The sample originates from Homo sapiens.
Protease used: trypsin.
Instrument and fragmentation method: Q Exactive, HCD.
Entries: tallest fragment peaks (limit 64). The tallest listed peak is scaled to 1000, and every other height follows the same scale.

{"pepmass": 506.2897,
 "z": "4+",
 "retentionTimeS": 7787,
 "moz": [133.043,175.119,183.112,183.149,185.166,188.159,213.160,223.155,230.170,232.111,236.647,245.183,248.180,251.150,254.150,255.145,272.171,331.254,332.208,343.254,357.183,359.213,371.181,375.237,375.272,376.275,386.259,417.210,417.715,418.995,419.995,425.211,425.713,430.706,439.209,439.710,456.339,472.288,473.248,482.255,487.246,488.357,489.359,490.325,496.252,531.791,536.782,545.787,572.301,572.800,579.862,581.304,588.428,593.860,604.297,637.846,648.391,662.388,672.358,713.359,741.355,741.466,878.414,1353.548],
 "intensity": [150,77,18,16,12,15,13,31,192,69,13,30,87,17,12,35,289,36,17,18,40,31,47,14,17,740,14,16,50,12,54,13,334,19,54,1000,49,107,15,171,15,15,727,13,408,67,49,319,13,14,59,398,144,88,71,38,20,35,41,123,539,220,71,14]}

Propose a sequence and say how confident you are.
[+229.1629]-EMGGHHIVALC[+57.0215]VLK[+229.1629] (99%)

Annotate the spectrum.
133.043: immonium C(cam); 185.166: internal IV-CO; 213.160: internal IV; 223.155: internal HI-CO; 230.170: whole tag; 245.183: y2++; 251.150: internal HI; 359.213: b1; 371.181: b5++; 376.275: y1; 430.706: b6-H2O++; 439.710: b6++; 487.246: b7-H2O++; 489.359: y2; 496.252: b7++; 536.782: b8-H2O++; 545.787: b8++; 572.301: b9-H2O++; 572.800: b9-H2O++ iso1; 581.304: b9++; 588.428: y3; 604.297: b4; 637.846: b10++; 713.359: a5; 741.355: b5; 878.414: b6

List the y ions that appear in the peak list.
y1, y2 and y3.

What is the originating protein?
Hypoxanthine-guanine phosphoribosyltransferase (HPRT1, P00492), residues 56 to 69.

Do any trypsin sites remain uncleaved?
None.